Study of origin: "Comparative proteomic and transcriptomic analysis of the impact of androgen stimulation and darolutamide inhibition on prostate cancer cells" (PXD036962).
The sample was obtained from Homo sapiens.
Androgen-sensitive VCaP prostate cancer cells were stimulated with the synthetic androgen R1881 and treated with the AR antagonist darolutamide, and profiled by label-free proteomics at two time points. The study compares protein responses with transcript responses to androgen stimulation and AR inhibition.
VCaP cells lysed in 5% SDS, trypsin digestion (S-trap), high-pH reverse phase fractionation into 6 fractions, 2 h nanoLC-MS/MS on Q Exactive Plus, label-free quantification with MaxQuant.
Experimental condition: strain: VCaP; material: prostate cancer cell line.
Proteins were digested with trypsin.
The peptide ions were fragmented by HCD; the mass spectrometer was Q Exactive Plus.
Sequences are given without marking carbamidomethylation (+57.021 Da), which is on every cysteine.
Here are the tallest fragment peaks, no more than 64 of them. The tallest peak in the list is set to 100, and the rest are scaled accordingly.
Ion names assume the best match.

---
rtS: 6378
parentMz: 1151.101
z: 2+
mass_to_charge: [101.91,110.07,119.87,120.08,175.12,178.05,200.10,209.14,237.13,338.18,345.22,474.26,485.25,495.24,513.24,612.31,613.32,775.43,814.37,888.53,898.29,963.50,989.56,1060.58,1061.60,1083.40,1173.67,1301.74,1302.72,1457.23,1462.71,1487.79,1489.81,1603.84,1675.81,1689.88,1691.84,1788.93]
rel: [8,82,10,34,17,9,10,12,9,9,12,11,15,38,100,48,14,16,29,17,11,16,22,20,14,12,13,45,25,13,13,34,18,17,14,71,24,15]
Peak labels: y1 +R = 175.12; y3 +AV = 345.22; y4 +E = 474.26; y7 +STL = 775.43; y8 +I = 888.53; y9 +T = 989.56; y10 +A = 1060.58; y11 +L = 1173.67; y13 +GA = 1301.74; y14 +W = 1487.79; y16 +SD = 1689.88; y17 +V = 1788.93; y18^2 +H = 963.50; b4 = 513.24; b5 +V = 612.31; b7 +SD = 814.37; b4-H2O = 495.24; a4 = 485.25; HV-CO internal = 209.14; HV internal = 237.13; VTH internal = 338.18; immonium H = 110.07; immonium F = 120.08
Leading candidate: (fo)-FVTHVSDWGALATISTLEAVR (fairly confident, 90%)
Mods: formylation on the N-terminus | Monoisotopic mass: 2300.1801 Da | Matched intensity: 76% | Taxon: Homo sapiens | Neutral mass: 2300.187 Da | Residues whose order the peaks leave open: F1-T3, S6-D7, G9-A10, S15-L17, A19-V20